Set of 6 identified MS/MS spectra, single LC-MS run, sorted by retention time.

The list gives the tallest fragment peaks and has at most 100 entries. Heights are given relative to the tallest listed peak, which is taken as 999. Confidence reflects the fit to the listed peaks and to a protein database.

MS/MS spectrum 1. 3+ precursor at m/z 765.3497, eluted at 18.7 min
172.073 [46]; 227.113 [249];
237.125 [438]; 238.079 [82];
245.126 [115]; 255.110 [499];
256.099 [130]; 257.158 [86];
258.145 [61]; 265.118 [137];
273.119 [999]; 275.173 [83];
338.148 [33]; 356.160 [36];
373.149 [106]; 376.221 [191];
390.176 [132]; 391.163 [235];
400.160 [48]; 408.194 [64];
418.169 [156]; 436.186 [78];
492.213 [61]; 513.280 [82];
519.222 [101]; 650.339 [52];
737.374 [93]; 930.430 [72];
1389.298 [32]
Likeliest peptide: GNTYTC(+57.02)SVSHEALHSHHTQK
Confidence in the match: fairly confident
Not ruled out: n/a
Residues whose order the peaks leave open: G1-N2, T5-H14, Q19-K20
Ion assignments:
273.119	b3+
255.110	b3-H2O+
237.125	internal TY-CO
376.221	y3+
418.169	b4-H2O+
265.118	internal TY
245.126	a3+
519.222	b5-H2O+
737.374	y6+
275.173	y2+
513.280	y4+
436.186	b4+
258.145	y2-NH3+
650.339	y5+
172.073	b2+
338.148	internal HEA

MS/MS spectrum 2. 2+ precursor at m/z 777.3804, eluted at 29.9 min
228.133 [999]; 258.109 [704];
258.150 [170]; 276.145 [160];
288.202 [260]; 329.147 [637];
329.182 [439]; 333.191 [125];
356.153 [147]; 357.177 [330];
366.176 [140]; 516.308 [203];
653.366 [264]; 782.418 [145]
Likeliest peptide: VAGEAGSEAEHEVLR
Confidence in the match: fairly confident
Not ruled out: n/a
Residues whose order the peaks leave open: V1-G3, A5-A9, E12-V13, L14-R15
Ion assignments:
228.133	b3+
258.109	internal AGE
329.147	internal AGEA
329.182	a4+
357.177	b4+
653.366	y5+
288.202	y2+
516.308	y4+
782.418	y6+
366.176	internal HEV

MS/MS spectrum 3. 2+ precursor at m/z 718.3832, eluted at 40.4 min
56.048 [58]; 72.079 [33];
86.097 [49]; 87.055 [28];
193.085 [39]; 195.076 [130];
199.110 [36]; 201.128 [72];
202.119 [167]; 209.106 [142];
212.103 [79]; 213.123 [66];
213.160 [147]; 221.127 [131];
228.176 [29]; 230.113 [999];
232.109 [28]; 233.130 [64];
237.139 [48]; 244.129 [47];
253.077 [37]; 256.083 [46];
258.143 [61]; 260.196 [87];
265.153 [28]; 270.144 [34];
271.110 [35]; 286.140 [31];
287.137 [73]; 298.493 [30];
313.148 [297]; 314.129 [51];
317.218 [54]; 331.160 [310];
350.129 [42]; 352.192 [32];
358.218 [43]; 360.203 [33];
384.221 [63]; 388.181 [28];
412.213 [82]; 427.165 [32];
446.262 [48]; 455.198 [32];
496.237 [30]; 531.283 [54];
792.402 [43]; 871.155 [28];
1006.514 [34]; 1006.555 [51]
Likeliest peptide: TQTVTISDTASALK
Confidence in the match: fairly confident
Not ruled out: n/a
Residues whose order the peaks leave open: T1-Q2, S7-A12, L13-K14
Ion assignments:
230.113	b2+
331.160	b3+
313.148	b3-H2O+
202.119	a2+
260.196	y2+
412.213	b4-H2O+
212.103	b2-H2O+
531.283	b5+
1006.555	y10+
314.129	b3-NH3+
86.097	immonium L/I
792.402	y8+
72.079	immonium V

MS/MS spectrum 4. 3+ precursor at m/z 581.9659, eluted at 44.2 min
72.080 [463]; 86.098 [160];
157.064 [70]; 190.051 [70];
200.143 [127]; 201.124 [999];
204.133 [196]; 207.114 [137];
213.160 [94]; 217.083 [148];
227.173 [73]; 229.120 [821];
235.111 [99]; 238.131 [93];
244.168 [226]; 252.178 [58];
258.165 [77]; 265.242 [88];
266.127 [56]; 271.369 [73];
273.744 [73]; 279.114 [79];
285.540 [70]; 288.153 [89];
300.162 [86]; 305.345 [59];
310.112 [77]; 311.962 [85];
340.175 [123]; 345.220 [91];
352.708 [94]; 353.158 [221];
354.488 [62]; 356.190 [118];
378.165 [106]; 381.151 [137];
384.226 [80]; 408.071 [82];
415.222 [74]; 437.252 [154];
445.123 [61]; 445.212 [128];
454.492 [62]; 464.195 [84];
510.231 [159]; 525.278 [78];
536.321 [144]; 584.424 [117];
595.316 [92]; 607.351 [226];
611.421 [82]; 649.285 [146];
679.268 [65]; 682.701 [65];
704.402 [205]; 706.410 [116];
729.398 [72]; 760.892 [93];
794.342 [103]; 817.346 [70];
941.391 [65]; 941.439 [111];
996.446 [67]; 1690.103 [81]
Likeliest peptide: VEAGDHQGFVPAVYVR
Confidence in the match: fairly confident
Not ruled out: n/a
Residues whose order the peaks leave open: V1-E2, A3-G8, F9-V10, Y14-R16
Ion assignments:
201.124	a2+
229.120	b2+
72.080	immonium V
607.351	y5+
704.402	y6+
437.252	y3+
536.321	y4+
381.151	internal DHQ
794.342	b8+
352.708	y6++

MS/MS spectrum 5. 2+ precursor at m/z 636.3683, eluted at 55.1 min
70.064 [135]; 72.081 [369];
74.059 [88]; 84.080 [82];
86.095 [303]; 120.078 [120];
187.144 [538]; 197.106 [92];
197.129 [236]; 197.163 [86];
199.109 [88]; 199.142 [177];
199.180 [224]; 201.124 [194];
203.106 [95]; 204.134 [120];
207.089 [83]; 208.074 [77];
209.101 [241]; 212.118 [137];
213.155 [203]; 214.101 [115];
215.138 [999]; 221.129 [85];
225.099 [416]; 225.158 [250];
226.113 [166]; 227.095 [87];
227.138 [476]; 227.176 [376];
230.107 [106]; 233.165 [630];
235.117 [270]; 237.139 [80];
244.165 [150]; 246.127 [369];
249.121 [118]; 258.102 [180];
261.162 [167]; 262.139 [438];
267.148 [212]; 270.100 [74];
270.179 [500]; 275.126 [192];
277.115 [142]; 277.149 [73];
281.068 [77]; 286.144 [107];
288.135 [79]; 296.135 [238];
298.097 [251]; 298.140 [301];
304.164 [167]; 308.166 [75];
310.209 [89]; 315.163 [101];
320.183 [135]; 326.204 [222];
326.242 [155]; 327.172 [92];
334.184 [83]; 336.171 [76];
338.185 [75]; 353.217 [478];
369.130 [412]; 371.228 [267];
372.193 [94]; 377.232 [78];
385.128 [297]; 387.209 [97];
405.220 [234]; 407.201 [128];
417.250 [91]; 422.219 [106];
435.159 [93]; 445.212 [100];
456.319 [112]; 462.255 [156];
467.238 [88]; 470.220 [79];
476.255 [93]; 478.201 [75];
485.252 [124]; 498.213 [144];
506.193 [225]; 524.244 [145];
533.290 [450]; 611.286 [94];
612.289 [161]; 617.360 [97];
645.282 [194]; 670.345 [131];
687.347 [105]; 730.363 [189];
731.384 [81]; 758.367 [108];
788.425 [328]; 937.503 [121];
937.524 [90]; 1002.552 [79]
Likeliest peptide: GVLTLGNSLIER
Confidence in the match: fairly confident
Not ruled out: n/a
Residues whose order the peaks leave open: G1-L3, G6-N7, S8-L9, E11-R12
Ion assignments:
270.179	b3+
353.217	b4-H2O+
72.081	immonium V
788.425	y7+
86.095	immonium L/I
371.228	b4+
304.164	y2+
617.360	y5+
417.250	y3+
74.059	immonium T
1002.552	y9+
Probably mixed in: FLSHC(+57.02)LLVTLAC(+57.02)HHPAEFTPAVHASLDK, 5+, precursor 635.12. Ions: b2+ 261.162, y2+ 262.139, y4+ 462.255, b4+ 485.252, y5+ 533.290, b5+ 645.282, b6+ 758.367, y9+ 937.503

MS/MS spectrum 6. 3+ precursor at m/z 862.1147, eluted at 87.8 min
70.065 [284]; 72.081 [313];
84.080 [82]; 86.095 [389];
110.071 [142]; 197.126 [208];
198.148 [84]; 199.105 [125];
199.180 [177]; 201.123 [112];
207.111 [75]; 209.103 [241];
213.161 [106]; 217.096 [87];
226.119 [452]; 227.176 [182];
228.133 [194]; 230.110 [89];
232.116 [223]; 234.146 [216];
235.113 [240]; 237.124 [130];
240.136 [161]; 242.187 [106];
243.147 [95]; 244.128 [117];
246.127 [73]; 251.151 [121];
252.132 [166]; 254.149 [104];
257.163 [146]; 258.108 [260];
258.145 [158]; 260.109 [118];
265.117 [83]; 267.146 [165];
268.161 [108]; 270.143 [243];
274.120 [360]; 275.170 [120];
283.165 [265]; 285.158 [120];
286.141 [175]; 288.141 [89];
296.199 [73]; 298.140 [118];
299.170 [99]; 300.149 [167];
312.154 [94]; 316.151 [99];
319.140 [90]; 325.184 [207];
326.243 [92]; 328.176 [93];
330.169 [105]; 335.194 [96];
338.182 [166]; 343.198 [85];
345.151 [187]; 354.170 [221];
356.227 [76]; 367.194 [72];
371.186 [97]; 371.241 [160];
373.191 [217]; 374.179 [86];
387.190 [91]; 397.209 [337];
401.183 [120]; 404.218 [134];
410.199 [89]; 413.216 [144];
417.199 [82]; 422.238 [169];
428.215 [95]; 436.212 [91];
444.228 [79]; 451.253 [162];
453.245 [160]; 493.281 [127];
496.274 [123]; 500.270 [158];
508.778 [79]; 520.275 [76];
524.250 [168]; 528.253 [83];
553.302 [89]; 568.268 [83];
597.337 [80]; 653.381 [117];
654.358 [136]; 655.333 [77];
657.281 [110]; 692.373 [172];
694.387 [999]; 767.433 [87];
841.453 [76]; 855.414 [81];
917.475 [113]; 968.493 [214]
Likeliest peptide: TSDPAGQVVIAC(+57.02)LVQGFFPPEPVR
Confidence in the match: fairly confident
Not ruled out: n/a
Residues whose order the peaks leave open: T1-Q7, A11-F17, P20-E21, P22-R24
Ion assignments:
694.387	y6+
86.095	immonium L/I
72.081	immonium V
70.065	immonium P
968.493	b10+
371.241	y3+
257.163	y2-NH3+
657.281	b7+
299.170	y5++
855.414	b9+
597.337	y5+
841.453	y7+

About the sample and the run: Recorded for this sample: extract: tryptic peptide digest. The peptides come from proteins digested with trypsin. Tandem mass spectra were obtained on timsTOF HT.